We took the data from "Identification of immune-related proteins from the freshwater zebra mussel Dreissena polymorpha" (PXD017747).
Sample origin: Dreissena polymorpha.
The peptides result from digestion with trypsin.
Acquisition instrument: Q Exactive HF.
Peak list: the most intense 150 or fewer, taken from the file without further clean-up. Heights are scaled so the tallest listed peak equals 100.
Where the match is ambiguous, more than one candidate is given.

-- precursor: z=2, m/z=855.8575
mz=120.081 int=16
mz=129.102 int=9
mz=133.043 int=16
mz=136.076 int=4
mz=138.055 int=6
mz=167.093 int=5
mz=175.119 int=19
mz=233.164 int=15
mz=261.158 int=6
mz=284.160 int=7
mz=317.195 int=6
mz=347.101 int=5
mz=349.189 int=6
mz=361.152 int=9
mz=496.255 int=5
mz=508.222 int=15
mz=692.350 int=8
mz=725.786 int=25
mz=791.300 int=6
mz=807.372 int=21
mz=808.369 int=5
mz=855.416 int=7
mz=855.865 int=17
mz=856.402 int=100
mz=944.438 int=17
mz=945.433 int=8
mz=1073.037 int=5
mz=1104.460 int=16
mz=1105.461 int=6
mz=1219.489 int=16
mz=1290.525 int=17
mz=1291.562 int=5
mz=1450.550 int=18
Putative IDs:
1. IFC[+57.0215]ADC[+57.0215]HDNNFAAR (secure, 99%)
Modified residues: carbamidomethylation on C3 and carbamidomethylation on C6 | Calculated monoisotopic mass: 1709.7039 Da | Precursor error: -2.0 ppm | Share of listed intensity explained: 54% | From protein: Uncharacterized protein (DPMN_053199, A0A9D4HQ08) | Protein positions: 341-354 | Protein's organism: Dreissena polymorpha | Order not fixed by the main ion series: I1-F2, N9-F11
Fragment annotation: 175.119: y(1)+, 317.195: y(3)+, 692.350: y(6)+, 807.372: y(7)+, 944.438: y(8)+, 1104.460: y(9)+, 1219.489: y(10)+, 1290.525: y(11)+, 1450.550: y(12)+, 725.786: y(12)++, 261.158: b(2)+, 233.164: a(2)+, 347.101: C[+57.0215]AD internal, 120.081: imm(F), 133.043: imm(C(cam)), 808.369: y(7)+ M+1, 945.433: y(8)+ M+1, 1105.461: y(9)+ M+1